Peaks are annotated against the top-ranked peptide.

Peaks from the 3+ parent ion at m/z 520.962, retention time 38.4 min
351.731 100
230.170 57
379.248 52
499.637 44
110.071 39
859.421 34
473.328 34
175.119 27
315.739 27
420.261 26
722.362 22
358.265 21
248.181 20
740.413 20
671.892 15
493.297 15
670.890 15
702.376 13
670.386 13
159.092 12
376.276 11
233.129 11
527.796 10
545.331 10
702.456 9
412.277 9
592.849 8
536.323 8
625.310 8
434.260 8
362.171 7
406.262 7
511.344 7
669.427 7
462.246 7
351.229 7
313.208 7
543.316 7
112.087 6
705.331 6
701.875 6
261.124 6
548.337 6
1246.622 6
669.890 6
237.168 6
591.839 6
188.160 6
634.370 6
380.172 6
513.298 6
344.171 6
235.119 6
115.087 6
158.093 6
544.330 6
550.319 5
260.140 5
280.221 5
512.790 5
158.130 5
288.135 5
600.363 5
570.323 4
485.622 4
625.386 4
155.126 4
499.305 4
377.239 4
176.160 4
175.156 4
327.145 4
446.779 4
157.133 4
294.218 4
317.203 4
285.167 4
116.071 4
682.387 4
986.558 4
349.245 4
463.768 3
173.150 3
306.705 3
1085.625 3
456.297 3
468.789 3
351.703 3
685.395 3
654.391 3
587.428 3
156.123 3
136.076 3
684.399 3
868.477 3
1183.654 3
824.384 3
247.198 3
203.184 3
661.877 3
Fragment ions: 351.73: b2++, 230.17: whole tag, 110.07: imm. H, 859.42: y6, 175.12: y1, 420.26: b3++, 722.36: y5, 159.09: imm. W, 702.46: b2, 625.31: y4, 362.17: int PYT, 462.25: y3, 112.09: imm. R-NH3, 705.33: y5-NH3, 591.84: b6-H2O++, 344.17: y2-NH3, 158.09: y1-NH3, 550.32: b5++, 294.22: b1++, 468.79: b4++, 587.43: b1, 136.08: imm. Y, 1183.65: b6-NH3
Possible identities:
- (tmt)-K(tmt)DHPYTWR - 0.99
Modified residues: a TMT 6/10/11-plex tag on the N-terminus and a TMT 6/10/11-plex tag on K1
Calculated monoisotopic mass: 1559.8614 Da
Matched intensity: 39%
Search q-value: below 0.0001
Protein: Protein phosphatase methylesterase 1 (PPME1, Q9Y570)
Organism: Homo sapiens
Observed mass: 1559.864 Da
Residues whose order the peaks leave open: T6-W7

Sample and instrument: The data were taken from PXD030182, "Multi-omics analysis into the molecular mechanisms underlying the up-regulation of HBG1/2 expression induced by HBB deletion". The biological material was derived from Homo sapiens. Recorded for this sample: strain: HUDEP2; material: cells; mixed conditions: wild type and HBB knockout. Digestion was done with trypsin. Instrument: LTQ Orbitrap (fragmentation by HCD).